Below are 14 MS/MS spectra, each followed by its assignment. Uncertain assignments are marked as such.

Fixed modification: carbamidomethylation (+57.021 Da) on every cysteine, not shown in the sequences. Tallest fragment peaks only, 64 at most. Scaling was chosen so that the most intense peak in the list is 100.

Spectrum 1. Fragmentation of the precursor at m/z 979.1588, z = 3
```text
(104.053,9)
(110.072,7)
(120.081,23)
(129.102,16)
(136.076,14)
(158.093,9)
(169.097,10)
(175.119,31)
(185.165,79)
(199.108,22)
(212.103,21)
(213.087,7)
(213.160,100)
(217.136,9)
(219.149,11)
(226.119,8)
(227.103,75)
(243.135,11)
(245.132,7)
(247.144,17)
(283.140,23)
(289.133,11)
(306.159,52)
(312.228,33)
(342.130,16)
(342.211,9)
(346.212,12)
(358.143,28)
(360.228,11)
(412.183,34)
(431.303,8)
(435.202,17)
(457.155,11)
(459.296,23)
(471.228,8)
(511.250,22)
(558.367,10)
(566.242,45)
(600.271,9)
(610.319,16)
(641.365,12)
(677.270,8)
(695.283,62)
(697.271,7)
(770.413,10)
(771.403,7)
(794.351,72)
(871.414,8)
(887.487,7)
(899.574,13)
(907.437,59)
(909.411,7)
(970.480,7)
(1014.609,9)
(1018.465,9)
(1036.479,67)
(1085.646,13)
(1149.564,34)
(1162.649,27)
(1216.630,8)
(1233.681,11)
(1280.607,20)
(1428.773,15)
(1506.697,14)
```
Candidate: IVVFVNKVDAIDDPEMLELVEMEMR via the M+1 peak (confidence 0.99)
Fragment ions: y1 (175.119), y2 (306.159), y3 (435.202), y4 (566.242), y5 (695.283), y6 (794.351), y7 (907.437), y8 (1036.479), y9 (1149.564), y10 (1280.607), y12 (1506.697), b2 (213.160), b3 (312.228), b4 (459.296), b5 (558.367), b8 (899.574), b13 (1428.773), y1-NH3 (158.093), y2-NH3 (289.133), y5-H2O (677.270), a2 (185.165), a4 (431.303), int PE-CO (199.108), int DP (213.087), int ML-CO (217.136), int VF-CO (219.149), int PE (227.103), int LE (243.135), int ML (245.132), int VF (247.144), int DPE (342.130), int VNK (342.211), int VVF (346.212), int PEM (358.143), int DDPE (457.155), int PEML (471.228), int PEMLE (600.271), imm. M (104.053), imm. F (120.081)

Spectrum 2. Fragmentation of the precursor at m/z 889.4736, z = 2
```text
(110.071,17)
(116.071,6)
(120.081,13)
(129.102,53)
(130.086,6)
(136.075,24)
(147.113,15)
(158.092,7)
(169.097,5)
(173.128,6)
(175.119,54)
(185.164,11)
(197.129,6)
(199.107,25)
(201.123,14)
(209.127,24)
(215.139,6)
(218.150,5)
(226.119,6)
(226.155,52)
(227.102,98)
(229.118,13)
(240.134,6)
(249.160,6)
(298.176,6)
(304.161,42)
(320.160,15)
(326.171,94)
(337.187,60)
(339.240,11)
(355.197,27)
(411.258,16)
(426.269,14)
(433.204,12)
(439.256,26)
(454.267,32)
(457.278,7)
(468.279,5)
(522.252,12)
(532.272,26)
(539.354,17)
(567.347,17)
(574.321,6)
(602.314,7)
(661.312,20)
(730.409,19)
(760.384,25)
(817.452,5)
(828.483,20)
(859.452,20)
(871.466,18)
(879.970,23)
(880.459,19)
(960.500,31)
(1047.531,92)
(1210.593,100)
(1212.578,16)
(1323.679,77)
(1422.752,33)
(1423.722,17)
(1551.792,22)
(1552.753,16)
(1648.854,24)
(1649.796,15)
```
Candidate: KPEVLYSTVVEVEER via the M+1 peak (confidence 0.99)
Fragment ions: y1 (175.119), y2 (304.161), y3 (433.204), y4 (532.272), y5 (661.312), y6 (760.384), y7 (859.452), y8 (960.500), y9 (1047.531), y10 (1210.593), y11 (1323.679), y12 (1422.752), y13 (1551.792), y14 (1648.854), b2 (226.155), b3 (355.197), b4 (454.267), b5 (567.347), b6 (730.409), b7 (817.452), y1-NH3 (158.092), b2-NH3 (209.127), b3-H2O (337.187), a4 (426.269), a5 (539.354), prec-H2O(2+) (879.970), prec-NH3(2+) (880.459), int TV-CO (173.128), int PE-CO (199.107), int TV (201.123), int PE (227.102), int EV (229.118), int PEV (326.171), int PEVL (439.256), int PEVLY (602.314), imm. Y (136.075)

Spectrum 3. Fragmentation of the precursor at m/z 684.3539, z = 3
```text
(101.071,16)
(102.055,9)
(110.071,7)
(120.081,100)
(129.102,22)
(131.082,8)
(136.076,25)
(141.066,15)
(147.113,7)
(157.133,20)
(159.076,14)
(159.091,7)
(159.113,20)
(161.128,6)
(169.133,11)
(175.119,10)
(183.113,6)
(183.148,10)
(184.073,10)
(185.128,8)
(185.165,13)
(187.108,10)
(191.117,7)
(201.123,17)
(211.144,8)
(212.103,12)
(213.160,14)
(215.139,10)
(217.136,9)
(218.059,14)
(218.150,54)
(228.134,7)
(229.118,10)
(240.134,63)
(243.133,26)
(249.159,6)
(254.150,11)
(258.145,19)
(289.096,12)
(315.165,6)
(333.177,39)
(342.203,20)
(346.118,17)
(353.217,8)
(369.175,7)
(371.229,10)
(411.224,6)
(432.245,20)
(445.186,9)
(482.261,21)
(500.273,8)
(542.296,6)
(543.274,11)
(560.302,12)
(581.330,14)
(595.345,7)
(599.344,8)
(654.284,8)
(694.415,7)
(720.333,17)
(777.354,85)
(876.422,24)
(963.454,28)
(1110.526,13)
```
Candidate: no confident match

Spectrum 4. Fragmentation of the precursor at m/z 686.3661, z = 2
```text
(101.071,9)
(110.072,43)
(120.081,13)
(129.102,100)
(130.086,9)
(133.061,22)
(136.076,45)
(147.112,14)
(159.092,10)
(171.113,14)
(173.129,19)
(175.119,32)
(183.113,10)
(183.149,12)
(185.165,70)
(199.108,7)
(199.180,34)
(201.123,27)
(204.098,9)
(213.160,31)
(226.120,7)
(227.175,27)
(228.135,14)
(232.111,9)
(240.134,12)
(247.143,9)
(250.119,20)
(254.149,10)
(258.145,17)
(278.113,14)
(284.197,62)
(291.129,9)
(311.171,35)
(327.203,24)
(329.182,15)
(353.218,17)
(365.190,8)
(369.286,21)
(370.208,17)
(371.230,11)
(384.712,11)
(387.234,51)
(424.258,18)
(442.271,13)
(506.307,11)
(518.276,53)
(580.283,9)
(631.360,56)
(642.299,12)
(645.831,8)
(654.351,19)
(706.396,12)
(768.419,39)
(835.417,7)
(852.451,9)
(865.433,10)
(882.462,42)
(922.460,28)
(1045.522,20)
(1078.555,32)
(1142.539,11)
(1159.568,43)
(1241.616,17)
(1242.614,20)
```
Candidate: KYGVSEAEIAFR via the M+2 peak (confidence 0.90)
Fragment ions: y1 (175.119), y4 (506.307), y6 (706.396), y7 (835.417), y8 (922.460), y10 (1078.555), y11 (1241.616), imm. F (120.081), imm. Y (136.076), y11+i (1242.614)

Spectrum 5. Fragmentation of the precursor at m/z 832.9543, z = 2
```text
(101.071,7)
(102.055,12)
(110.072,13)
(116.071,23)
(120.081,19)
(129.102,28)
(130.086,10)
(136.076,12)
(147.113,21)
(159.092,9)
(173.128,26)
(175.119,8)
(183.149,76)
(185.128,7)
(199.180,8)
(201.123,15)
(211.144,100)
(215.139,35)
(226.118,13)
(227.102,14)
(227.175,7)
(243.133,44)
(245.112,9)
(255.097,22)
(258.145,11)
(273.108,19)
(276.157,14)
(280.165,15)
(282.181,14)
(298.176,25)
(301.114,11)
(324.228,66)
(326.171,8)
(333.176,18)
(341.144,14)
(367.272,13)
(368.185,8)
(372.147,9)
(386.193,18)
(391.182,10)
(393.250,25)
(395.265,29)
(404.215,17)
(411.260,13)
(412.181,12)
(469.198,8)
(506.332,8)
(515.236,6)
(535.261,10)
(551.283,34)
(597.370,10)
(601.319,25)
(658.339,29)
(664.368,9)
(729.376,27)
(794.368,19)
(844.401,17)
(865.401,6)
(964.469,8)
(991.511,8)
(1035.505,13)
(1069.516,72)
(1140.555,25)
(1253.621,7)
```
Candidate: SLPLLAPQDAGPLDEK via the M+1 peak (confidence 0.99)
Fragment ions: y1 (147.113), y2 (276.157), y3 (391.182), y5 (601.319), y6 (658.339), y7 (729.376), y8 (844.401), y10 (1069.516), y10(2+) (535.261), y11 (1140.555), b2 (201.123), b3 (298.176), b4 (411.260), y1-H2O (129.102), y1-NH3 (130.086), y2-H2O (258.145), b3-H2O (280.165), b4-H2O (393.250), b5-H2O (506.332), a2 (173.128), int AGP (226.118), int LAP (282.181), int LPL (324.228), int PLD (326.171), int PQD (341.144), int PLLA (395.265), int APQD (412.181), imm. Q (101.071), imm. E (102.055)

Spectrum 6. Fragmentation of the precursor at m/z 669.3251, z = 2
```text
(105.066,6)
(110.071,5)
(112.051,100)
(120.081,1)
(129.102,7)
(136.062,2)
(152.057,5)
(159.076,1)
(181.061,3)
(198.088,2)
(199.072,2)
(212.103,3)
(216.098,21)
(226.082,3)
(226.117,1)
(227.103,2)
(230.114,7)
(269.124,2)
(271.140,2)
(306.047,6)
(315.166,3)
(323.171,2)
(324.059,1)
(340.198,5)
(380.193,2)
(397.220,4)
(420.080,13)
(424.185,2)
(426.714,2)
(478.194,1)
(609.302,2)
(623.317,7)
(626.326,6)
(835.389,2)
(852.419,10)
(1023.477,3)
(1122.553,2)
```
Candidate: SQVGNPEGPNKPN (confidence 0.90)
Fragment ions: y2 (230.114), y6 (626.326), y8 (852.419), y8(2+) (426.714), y10 (1023.477), y11 (1122.553), b2 (216.098), b3 (315.166), y2-H2O (212.103), y3-H2O (340.198), y6-NH3 (609.302), y8-NH3 (835.389), b2-H2O (198.088), b2-NH3 (199.072), int GNP (269.124), int VGN (271.140), int GPNK (397.220), int PEGPNK (623.317)

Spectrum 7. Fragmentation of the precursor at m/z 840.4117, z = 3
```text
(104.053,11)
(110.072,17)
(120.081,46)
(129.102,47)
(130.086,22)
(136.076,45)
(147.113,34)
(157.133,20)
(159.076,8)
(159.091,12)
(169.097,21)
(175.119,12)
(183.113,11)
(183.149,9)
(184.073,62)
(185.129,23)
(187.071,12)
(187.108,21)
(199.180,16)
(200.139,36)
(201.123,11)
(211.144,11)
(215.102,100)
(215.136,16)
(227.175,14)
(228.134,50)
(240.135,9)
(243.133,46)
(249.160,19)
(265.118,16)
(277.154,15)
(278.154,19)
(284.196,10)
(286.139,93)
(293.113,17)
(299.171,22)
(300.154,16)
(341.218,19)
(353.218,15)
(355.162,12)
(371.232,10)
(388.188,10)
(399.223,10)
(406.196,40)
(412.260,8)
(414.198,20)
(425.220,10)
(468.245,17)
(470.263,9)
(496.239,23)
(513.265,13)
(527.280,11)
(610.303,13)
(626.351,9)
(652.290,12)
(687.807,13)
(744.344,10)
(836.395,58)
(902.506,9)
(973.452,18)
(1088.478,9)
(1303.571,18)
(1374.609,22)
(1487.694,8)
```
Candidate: VDALNIIEYLASQDHPEANFMK via the M+1 peak (confidence 0.99)
Fragment ions: y1 (147.113), y2 (278.154), y3 (425.220), y5 (610.303), y7 (836.395), y8 (973.452), y9 (1088.478), y11 (1303.571), y11(2+) (652.290), y12 (1374.609), y12(2+) (687.807), y13 (1487.694), y13(2+) (744.344), b2 (215.102), b3 (286.139), b4 (399.223), b5 (513.265), b6 (626.351), y1-H2O (129.102), y1-NH3 (130.086), b5-NH3 (496.239), a2 (187.108), int AL-CO (157.133), int AS (159.076), int AL (185.129), int DA (187.071), int II-CO (199.180), int LN-CO (200.139), int II (227.175), int LN (228.134), int IE (243.133), int YL-CO (249.160), int EY-CO (265.118), int YL (277.154), int EY (293.113), int ALN (299.171), int DAL (300.154), int LNI (341.218), int IEY-H2O (388.188), int IEY (406.196), int DALN (414.198), int NIIE (470.263), imm. M (104.053), imm. H (110.072), imm. F (120.081), imm. Y (136.076)

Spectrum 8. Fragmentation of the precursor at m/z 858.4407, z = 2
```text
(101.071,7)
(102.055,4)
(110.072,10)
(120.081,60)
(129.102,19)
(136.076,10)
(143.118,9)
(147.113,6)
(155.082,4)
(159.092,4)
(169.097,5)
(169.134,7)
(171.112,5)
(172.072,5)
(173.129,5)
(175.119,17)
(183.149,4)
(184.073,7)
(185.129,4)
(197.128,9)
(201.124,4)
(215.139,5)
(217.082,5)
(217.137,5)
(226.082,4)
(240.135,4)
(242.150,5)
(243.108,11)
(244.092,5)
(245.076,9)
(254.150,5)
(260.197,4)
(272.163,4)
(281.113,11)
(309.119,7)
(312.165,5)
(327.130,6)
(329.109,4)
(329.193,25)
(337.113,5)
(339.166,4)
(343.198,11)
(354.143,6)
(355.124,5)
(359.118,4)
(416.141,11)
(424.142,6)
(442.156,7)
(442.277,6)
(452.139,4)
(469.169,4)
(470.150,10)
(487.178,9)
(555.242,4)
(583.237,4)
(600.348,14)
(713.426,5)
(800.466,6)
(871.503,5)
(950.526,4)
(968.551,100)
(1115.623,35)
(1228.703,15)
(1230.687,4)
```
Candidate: DENGALFPASIGTLPGR via the M+1 peak (confidence 0.99)
Fragment ions: y1 (175.119), y3 (329.193), y4 (442.277), y6 (600.348), y7 (713.426), y8 (800.466), y9 (871.503), y10 (968.551), y11 (1115.623), y12 (1228.703), b2 (245.076), b3 (359.118), b4 (416.141), b5 (487.178), y3-NH3 (312.165), b5-H2O (469.169), b5-NH3 (470.150), b6-NH3 (583.237), a2 (217.082), int IG-CO (143.118), int PG (155.082), int PA (169.097), int IG (171.112), int NG (172.072), int SI-CO (173.129), int AL (185.129), int TL-H2O (197.128), int SI (201.124), int TL (215.139), int EN-H2O (226.082), int GAL (242.150), int NGA (243.108), int EN (244.092), imm. E (102.055), imm. F (120.081)

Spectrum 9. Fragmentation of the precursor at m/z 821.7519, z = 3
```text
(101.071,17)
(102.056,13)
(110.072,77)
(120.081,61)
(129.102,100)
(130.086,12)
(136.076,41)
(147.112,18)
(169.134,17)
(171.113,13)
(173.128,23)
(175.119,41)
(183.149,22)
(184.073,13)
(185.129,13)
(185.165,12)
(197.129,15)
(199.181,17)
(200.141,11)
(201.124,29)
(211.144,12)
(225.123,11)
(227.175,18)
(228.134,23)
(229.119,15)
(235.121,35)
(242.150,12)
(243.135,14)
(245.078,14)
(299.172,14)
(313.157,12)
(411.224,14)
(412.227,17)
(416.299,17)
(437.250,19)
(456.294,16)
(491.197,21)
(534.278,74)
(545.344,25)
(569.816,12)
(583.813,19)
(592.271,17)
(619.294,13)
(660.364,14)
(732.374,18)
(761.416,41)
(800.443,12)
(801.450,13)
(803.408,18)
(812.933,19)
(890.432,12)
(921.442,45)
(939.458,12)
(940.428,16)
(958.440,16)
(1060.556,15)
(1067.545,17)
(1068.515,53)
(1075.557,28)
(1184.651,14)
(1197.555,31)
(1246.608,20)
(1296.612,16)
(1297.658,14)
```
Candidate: KVTFPHELDVVEFCTDELRK via the M+1 peak (confidence 0.99)
Fragment ions: y1 (147.112), y3 (416.299), y4 (545.344), y5 (660.364), y6 (761.416), y7 (921.442), y8 (1068.515), y9 (1197.555), y10 (1296.612), b9 (1067.545), b9(2+) (534.278), b10(2+) (583.813), y1-H2O (129.102), y1-NH3 (130.086), y3-NH3(2+) (200.141), y13-H2O(2+) (803.408), b2-NH3 (211.144), b7-H2O(2+) (411.224), int PHELD (592.271), imm. E (102.056), imm. H (110.072), imm. F (120.081)

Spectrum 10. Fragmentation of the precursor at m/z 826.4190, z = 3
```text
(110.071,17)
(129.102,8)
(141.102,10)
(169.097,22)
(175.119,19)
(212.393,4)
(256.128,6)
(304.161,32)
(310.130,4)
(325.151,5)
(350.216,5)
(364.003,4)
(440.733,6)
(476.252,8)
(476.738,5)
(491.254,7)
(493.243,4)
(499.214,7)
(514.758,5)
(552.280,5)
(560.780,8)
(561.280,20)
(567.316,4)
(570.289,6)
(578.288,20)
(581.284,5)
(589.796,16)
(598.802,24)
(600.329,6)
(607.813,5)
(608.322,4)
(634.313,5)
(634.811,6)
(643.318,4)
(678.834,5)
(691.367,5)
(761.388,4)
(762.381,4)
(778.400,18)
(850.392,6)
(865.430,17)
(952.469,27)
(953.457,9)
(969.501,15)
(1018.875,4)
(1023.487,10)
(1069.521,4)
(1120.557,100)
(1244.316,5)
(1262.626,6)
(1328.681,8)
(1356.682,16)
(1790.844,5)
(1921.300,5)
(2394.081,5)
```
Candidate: QSLRPTSQASTGAAPASSSISTAGSR via the M+1 peak (confidence 0.90)
Fragment ions: y1 (175.119), y5 (491.254), y6 (578.288), y7 (691.367), y8 (778.400), y9 (865.430), y10 (952.469), y10(2+) (476.738), y11 (1023.487), y12 (1120.557), y12(2+) (560.780), y14 (1262.626), b9 (969.501), b12(2+) (607.813), b13(2+) (643.318), b14 (1356.682), b14(2+) (678.834), y8-NH3 (761.388), y12-NH3(2+) (552.280), b8-H2O(2+) (440.733), b9-H2O(2+) (476.252), b11-H2O(2+) (570.289), b12-H2O(2+) (598.802), b13-H2O(2+) (634.313), b13-NH3(2+) (634.811), a14 (1328.681), int AP-CO (141.102), int AP (169.097), int PAS (256.128), y12(2+)+i (561.280)

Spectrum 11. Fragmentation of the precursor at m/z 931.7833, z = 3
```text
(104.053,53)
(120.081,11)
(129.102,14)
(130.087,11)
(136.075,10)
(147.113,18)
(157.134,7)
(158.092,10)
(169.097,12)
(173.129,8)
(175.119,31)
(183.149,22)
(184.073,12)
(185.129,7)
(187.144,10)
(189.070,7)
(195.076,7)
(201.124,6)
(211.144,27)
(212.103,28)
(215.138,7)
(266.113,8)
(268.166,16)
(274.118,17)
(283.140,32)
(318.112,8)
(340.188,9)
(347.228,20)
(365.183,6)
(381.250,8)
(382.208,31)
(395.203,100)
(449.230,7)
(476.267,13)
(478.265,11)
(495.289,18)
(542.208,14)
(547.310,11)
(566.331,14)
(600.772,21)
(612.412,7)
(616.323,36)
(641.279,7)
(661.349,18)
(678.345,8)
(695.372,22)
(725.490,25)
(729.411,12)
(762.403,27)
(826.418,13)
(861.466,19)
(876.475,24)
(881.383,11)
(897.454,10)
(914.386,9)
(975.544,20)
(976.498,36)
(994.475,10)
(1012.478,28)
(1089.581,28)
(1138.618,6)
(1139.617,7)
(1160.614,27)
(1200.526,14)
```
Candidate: NPAVLAEMADMGMSTLALDVTNAESIK via the M+1 peak (confidence 0.99)
Fragment ions: y1 (147.113), y3 (347.228), y4 (476.267), y5 (547.310), y6 (661.349), y7 (762.403), y8 (861.466), y9 (976.498), y10 (1089.581), y11 (1160.614), b2 (212.103), b3 (283.140), b4 (382.208), b5 (495.289), b6 (566.331), b7 (695.372), b8 (826.418), b9 (897.454), b10 (1012.478), b12 (1200.526), y1-H2O (129.102), y1-NH3 (130.087), b2-NH3 (195.076), b3-NH3 (266.113), b4-NH3 (365.183), b5-NH3 (478.265), b7-NH3 (678.345), b10-H2O (994.475), int LA-CO (157.134), int PA (169.097), int VT-CO (173.129), int LA (185.129), int TL-CO (187.144), int MG (189.070), int VT (201.124), int TL (215.138), int PAV (268.166), int MAD (318.112), int PAVL (381.250), imm. M (104.053)

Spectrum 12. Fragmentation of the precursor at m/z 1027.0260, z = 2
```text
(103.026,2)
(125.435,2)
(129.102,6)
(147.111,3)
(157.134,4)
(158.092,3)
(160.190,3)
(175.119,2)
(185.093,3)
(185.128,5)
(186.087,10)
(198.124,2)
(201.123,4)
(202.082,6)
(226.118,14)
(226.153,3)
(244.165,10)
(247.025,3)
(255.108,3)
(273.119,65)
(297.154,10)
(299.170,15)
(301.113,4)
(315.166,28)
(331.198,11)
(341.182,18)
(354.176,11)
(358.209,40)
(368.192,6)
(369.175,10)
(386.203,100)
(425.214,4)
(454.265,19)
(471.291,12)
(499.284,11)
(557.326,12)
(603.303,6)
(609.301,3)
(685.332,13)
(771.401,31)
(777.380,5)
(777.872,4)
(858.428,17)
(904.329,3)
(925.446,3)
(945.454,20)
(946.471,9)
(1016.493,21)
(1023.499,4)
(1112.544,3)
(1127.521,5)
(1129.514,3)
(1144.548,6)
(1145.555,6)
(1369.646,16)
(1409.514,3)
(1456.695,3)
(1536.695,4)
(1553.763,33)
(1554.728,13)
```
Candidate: ISNAIPSPQQASSPAGSQSPK via the M+1 peak (confidence 0.99)
Fragment ions: y1 (147.111), y2 (244.165), y3 (331.198), y6 (603.303), y8 (771.401), y9 (858.428), y10 (945.454), y11 (1016.493), y12 (1144.548), y14 (1369.646), y14(2+) (685.332), y15 (1456.695), y16 (1553.763), y16(2+) (777.380), b2 (201.123), b3 (315.166), b4 (386.203), b5 (499.284), y1-H2O (129.102), y2-H2O (226.153), y12-NH3 (1127.521), b3-H2O (297.154), b4-H2O (368.192), b4-NH3 (369.175), a4 (358.209), a5 (471.291), int AI-CO (157.134), int NA-CO (158.092), int PS (185.093), int AI (185.128), int NA (186.087), int PQ-CO (198.124), int SN (202.082), int PQ (226.118), int SNA-H2O (255.108), int SNA (273.119), int NAI (299.170), int PQQ (354.176), int PQQA (425.214), y12+i (1145.555)

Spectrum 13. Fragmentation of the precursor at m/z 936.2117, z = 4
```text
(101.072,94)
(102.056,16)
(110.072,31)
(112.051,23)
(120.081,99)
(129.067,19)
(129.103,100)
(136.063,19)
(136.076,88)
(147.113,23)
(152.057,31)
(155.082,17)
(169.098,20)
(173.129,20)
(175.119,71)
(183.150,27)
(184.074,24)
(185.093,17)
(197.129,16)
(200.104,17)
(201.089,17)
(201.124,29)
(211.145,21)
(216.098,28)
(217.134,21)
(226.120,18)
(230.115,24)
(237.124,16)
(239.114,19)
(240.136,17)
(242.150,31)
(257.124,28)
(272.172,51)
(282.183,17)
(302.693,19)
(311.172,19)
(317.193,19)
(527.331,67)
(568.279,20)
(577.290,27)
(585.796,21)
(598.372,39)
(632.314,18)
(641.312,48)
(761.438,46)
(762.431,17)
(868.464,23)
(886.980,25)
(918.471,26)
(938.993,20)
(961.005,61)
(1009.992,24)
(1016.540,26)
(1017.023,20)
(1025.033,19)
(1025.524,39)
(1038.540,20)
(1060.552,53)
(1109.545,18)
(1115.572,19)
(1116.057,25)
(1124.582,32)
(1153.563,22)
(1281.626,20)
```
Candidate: LSQQTTHTQQQIQAQGQS(ph)YSRPTSTLYAPIAAR via the M+2 peak (confidence 0.25) / LSQQTTHTQQQIQAQGQSYSRPTS(ph)TLYAPIAAR via the M+2 peak (confidence 0.20) / LSQQTTHTQQQIQAQGQSYSRPTST(ph)LYAPIAAR via the M+2 peak (confidence 0.20) / LSQQTTHTQQQIQAQGQSYS(ph)RPTSTLYAPIAAR via the M+2 peak (confidence 0.15) / something else (confidence 0.20)
The fragments leave the site open.
Fragment ions (top candidate): y1 (175.119), y3 (317.193), y5 (527.331), y6 (598.372), y7 (761.438), y18(2+) (1009.992), y20(2+) (1109.545), b2 (201.124), b10 (1153.563), b10(2+) (577.290), b11 (1281.626), b11(2+) (641.312), y16-H3PO4(2+) (868.464), y18-H3PO4(2+) (961.005), y19-H3PO4(2+) (1025.033), y20-H3PO4(2+) (1060.552), y21-H3PO4(2+) (1124.582), b3-H2O (311.172), b10-H2O(2+) (568.279), b11-H2O(2+) (632.314), a2 (173.129), int AP (169.098), int PI-CO (183.150), int QA (200.104), int PI (211.145), int SQ (216.098), int QT (230.115), int TH (239.114), int QI (242.150), int QQ (257.124), int API (282.183), imm. Q (101.072), imm. H (110.072), imm. Y (136.076)

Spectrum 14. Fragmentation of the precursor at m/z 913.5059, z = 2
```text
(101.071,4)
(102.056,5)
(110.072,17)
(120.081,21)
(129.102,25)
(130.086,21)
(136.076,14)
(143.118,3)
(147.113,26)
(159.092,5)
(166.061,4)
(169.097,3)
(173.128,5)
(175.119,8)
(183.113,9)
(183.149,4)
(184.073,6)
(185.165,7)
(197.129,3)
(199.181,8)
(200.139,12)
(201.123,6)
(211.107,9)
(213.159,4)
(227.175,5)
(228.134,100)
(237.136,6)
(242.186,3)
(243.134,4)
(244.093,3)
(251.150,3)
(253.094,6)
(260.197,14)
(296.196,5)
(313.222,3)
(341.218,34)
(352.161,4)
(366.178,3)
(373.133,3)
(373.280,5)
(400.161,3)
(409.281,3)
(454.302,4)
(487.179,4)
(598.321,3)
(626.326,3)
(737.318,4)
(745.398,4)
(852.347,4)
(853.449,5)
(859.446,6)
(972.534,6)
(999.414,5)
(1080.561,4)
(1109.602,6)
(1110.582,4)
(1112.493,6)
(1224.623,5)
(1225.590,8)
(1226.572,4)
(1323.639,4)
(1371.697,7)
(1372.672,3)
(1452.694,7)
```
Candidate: LNILFDHLNNEELIK via the M+1 peak (confidence 0.99)
Fragment ions: y1 (147.113), y2 (260.197), y3 (373.280), y6 (745.398), y7 (859.446), y8 (972.534), y9 (1109.602), y10 (1224.623), y11 (1371.697), b2 (228.134), b3 (341.218), b4 (454.302), b7 (853.449), b12 (1452.694), y1-H2O (129.102), y1-NH3 (130.086), y2-H2O (242.186), b2-NH3 (211.107), a2 (200.139), a3 (313.222), int IL-CO (199.181), int IL (227.175), int EL (243.134), int NE (244.093), int HL (251.150), int DH (253.094), int DHL (366.178), int NEE (373.133), int FDH (400.161), int NNEE (487.179), imm. E (102.056), imm. H (110.072), imm. F (120.081)

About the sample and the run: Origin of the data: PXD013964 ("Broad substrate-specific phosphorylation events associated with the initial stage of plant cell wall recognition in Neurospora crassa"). In terms of species, the sample is from Neurospora crassa. The protease here was trypsin. Data were collected on Q Exactive.